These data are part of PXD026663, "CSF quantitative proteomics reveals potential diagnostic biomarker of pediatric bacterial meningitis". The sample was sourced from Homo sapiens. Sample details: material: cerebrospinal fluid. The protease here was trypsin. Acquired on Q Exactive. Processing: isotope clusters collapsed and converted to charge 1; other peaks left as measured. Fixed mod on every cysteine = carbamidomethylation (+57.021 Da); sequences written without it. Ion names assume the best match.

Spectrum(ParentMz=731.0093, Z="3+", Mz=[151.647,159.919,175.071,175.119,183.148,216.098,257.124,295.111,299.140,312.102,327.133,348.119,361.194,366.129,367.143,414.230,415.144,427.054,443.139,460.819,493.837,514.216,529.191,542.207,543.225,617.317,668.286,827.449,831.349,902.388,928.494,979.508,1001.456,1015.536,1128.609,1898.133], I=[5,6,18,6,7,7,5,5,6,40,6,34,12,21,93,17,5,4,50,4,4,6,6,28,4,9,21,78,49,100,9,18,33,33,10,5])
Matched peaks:
y1+ +R 175.119
y2+ +W 361.194
y4+ +QQ 617.317
y6+ +PL 827.449
y6++ 414.230
y7+ +T 928.494
y8+ +S 1015.536
y9+ +L 1128.609
b3+ +DSY 366.129
b4+ +Y 529.191
b3-H2O+ 348.119
a2+ 175.071
ID: DSYYMTSSQLSTPLQQWR [99%]
Elemental formula: C96H143N25O32S | Monoisotopic mass: 2190.0052 Da | Error: +0.4 ppm | Explained intensity: 33% | Bond coverage: 9 of 17